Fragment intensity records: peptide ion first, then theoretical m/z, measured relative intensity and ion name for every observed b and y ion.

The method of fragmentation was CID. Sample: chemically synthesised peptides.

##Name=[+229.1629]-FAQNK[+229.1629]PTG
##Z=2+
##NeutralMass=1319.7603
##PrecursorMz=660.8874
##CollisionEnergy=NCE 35
Product m/z|Relative|annotation
274.140|5|y3
377.239|26|b1
448.276|21|b2
472.772|6|y7++
524.321|100|b5++
572.848|8|b6++
576.334|19|b3
623.371|36|b7++
631.398|25|y4
690.377|18|b4
745.441|18|y5
873.499|19|y6
944.536|41|y7
1047.635|10|b5

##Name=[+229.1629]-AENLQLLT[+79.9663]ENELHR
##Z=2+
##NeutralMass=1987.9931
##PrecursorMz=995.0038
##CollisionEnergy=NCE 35
Product m/z|Relative|annotation
301.207|8|b1
312.178|6|y2
425.262|21|y3
430.250|22|b2
489.706|6|y7++
544.293|26|b3
546.248|4|y8++
554.305|12|y4
602.790|2|y9++
657.377|24|b4
666.819|4|y10++
668.347|44|y5
723.361|6|y11++
780.383|9|y12++
785.435|59|b5
797.390|100|y6
844.904|11|y13++
898.520|73|b6
907.948|21|b13++
978.404|36|y7
1011.604|51|b7
1091.488|12|y8
1192.618|2|b8
1204.572|13|y9
1321.660|10|b9
1435.703|7|b10
1445.715|8|y11
1559.758|5|y12
1564.746|8|b11
1677.830|10|b12
1688.800|4|y13
1814.889|15|b13

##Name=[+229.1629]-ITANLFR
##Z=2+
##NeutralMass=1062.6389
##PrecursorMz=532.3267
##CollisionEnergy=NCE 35
Product m/z|Relative|annotation
175.119|32|y1
322.187|7|y2
343.254|36|b1
435.271|6|y3
444.302|12|b2
515.339|24|b3
549.314|6|y4
620.352|13|y5
629.382|63|b4
721.399|90|y6
742.466|100|b5
889.534|68|b6

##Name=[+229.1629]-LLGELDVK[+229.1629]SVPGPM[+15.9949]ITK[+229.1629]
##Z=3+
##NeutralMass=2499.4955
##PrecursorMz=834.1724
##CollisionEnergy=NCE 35
Product m/z|Relative|annotation
343.254|3|b1
376.276|5|y1
456.338|3|b2
477.323|5|y2
494.789|24|y7++
642.402|3|b4
663.924|8|b8++
707.440|22|b9++
756.974|100|b10++
805.500|5|b11++
816.002|19|y11++
870.513|22|b6
930.057|3|y13++
956.055|3|b14++
988.570|51|y7
1023.089|5|y15++
1079.631|8|y16++
1174.670|3|y9
1512.940|11|b10

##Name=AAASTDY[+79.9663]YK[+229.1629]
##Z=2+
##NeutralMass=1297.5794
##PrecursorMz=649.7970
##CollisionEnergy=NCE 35
Product m/z|Relative|annotation
214.119|8|b3
301.151|10|b4
376.276|81|y1
402.198|6|b5
449.201|14|y4++
499.725|34|y5++
517.225|14|b6
539.339|86|y2
543.241|100|y6++
578.760|63|y7++
614.278|21|y8++
760.255|19|b7
782.369|56|y3
897.396|84|y4
923.318|25|b8
998.443|59|y5
1085.475|21|y6
1156.512|2|y7

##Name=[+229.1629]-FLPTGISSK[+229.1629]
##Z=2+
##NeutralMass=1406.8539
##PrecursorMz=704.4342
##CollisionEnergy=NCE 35
Product m/z|Relative|annotation
376.276|8|y1
377.239|41|b1
459.777|1|y7++
463.308|6|y2
490.323|44|b2
516.319|2|y8++
550.340|17|y3
663.424|3|y4
688.423|3|b4
720.445|7|y5
745.445|5|b5
821.493|5|y6
858.529|6|b6
918.546|100|y7
945.561|3|b7
1031.630|18|y8
1032.593|3|b8

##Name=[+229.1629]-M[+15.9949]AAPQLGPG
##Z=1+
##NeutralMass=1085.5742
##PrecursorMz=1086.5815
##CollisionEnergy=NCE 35
Product m/z|Relative|annotation
377.206|6|b1
448.243|12|b2
519.280|72|b3
568.309|34|y6
616.333|2|b4
639.346|7|y7
710.383|4|y8
744.391|28|b5
857.475|100|b6
914.497|82|b7
1011.549|3|b8

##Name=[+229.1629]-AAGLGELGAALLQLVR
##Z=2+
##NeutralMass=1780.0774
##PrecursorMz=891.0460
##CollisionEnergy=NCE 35
Product m/z|Relative|annotation
274.187|2|y2
301.207|26|b1
372.244|26|b2
387.271|14|y3
429.266|57|b3
442.290|6|y8++
470.801|3|y9++
515.330|25|y4
527.343|6|y10++
542.350|43|b4
591.864|9|y11++
599.371|35|b5
620.375|8|y12++
628.414|18|y5
676.917|5|y13++
705.427|11|y14++
728.414|95|b6
741.498|26|y6
812.535|42|y7
841.498|92|b7
883.572|22|y8
898.520|25|b8
940.594|97|y9
969.557|29|b9
1040.594|49|b10
1053.678|78|y10
1153.678|35|b11
1182.720|35|y11
1239.742|100|y12
1266.762|32|b12
1352.826|22|y13
1394.820|25|b13
1409.848|55|y14
1480.885|52|y15
1507.905|11|b14
1606.973|22|b15

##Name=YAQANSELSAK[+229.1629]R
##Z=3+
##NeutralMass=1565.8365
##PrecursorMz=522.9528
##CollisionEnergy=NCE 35
Product m/z|Relative|annotation
175.119|2|y1
235.108|10|b2
302.211|3|y3++
345.727|5|y4++
363.166|7|b3
402.269|5|y5++
434.203|5|b4
466.790|5|y6++
510.306|16|y7++
532.377|1|y2
548.246|2|b5
567.327|31|y8++
602.846|52|y9++
603.414|38|y3
666.875|100|y10++
696.870|2|b11++
702.394|20|y11++

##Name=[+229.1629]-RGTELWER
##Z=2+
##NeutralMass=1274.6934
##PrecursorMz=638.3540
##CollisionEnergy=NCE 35
Product m/z|Relative|annotation
302.166|3|y4++
304.162|3|y2
337.195|5|b4++
366.687|1|y5++
386.271|20|b1
393.737|3|b5++
443.293|3|b2
445.722|3|y7++
486.777|9|b6++
490.241|8|y3
544.340|9|b3
551.298|63|b7++
603.325|73|y4
673.383|41|b4
732.367|4|y5
786.467|12|b5
833.415|7|y6
890.437|59|y7
972.546|13|b6
1101.589|100|b7

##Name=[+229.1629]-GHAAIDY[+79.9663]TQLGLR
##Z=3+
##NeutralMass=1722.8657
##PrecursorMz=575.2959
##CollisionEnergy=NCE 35
Product m/z|Relative|annotation
175.119|8|y1
212.629|17|b2++
229.658|5|y4++
248.147|54|b3++
283.666|95|b4++
287.192|5|b1
288.203|9|y2
340.208|36|b5++
344.211|1|y6++
345.224|70|y3
397.722|96|b6++
424.251|61|b2
458.309|52|y4
465.726|1|y7++
495.288|33|b3
519.236|76|b7++
523.239|19|y8++
566.325|100|b4
579.781|3|y9++
586.367|35|y5
615.300|3|y10++
633.789|73|b9++
650.818|5|y11++
679.409|38|b5
687.415|54|y6
690.332|38|b10++
719.348|46|y12++
775.384|12|b12++
794.436|9|b6
930.444|55|y7
1037.465|4|b7
1045.471|88|y8
1138.513|1|b8
1158.555|19|y9
1229.593|2|y10

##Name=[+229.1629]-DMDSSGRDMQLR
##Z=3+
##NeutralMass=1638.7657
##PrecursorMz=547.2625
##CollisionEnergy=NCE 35
Product m/z|Relative|annotation
175.119|3|y1
345.197|4|b1
416.262|2|y3
438.229|1|y7++
476.238|2|b2
481.745|1|y8++
489.729|5|b7++
525.261|100|y9++
591.265|47|b3
612.763|4|b9++
648.295|10|y11++
662.329|6|y5
676.792|17|b10++
678.297|6|b4
733.334|11|b11++
765.329|2|b5
875.452|1|y7